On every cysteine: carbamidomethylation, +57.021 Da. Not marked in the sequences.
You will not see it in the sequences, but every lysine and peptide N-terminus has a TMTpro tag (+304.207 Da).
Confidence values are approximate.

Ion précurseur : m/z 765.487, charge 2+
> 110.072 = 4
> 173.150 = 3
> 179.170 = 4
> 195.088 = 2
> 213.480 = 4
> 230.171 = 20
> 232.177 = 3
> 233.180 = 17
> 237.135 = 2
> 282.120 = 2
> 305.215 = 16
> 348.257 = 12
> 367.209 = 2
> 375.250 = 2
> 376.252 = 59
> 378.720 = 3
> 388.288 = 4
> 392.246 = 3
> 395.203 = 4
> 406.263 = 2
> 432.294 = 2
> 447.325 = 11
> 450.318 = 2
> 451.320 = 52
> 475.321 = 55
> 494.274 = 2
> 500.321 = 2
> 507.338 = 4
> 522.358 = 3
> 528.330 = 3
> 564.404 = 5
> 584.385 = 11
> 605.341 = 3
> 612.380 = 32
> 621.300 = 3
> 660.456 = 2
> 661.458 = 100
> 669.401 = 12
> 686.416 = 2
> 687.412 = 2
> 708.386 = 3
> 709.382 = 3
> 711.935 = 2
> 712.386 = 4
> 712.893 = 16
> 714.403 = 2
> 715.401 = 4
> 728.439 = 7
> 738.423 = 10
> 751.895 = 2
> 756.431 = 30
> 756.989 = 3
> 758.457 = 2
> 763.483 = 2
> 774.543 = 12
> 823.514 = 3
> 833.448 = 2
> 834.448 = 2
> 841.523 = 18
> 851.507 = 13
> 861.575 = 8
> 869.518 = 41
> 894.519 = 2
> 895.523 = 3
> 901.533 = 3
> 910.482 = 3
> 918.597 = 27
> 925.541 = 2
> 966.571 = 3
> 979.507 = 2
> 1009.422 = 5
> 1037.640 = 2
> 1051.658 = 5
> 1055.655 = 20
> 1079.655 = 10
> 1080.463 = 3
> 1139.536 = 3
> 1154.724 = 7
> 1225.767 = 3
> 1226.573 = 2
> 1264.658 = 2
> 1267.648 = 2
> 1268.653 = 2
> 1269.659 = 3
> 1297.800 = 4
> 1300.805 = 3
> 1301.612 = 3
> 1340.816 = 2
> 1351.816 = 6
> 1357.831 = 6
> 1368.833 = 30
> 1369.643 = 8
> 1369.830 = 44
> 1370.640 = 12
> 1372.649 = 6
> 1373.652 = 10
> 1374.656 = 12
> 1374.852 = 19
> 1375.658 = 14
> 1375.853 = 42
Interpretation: AVHGSLPIK (prob. 99%)
Modifications: only the fixed ones
Formula: C58[13C]14H122N14[15N]4O17
Calculated mass: 1528.9586 Da
Share of listed intensity explained: 60%
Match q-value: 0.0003
Protein match: Pre-mRNA-processing factor 39 (PRPF39, Q86UA1)
Precursor neutral mass: 1528.959 Da
Ion assignments:
* 451.320 = y1
* 564.404 = y2
* 661.458 = y3
* 774.543 = y4
* 861.575 = y5
* 918.597 = y6
* 1055.655 = y7
* 528.330 = y7++
* 1154.724 = y8
* 376.252 = b1
* 475.321 = b2
* 612.380 = b3
* 669.401 = b4
* 756.431 = b5
* 378.720 = b5++
* 869.518 = b6
* 966.571 = b7
* 1079.655 = b8
* 1037.640 = y7-H2O
* 738.423 = b5-H2O
* 851.507 = b6-H2O
* 348.257 = a1
* 447.325 = a2
* 584.385 = a3
* 728.439 = a5
* 841.523 = a6
* 1051.658 = a8
* 195.088 = int(HG)
* 237.135 = int(VH)
* 282.120 = int(HGS)
* 395.203 = int(HGSL)
* 110.072 = immonium H
* 305.215 = tag ion

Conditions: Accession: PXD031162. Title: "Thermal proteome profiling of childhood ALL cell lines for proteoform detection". This sample is of Homo sapiens origin. Recorded for this sample: material: cells; health: childhood B cell precursor acute lymphoblastic leukemia; extract: soluble protein after heat treatment; fraction: 57. The peptides come from proteins digested with trypsin. Measured on Q Exactive HF (HCD).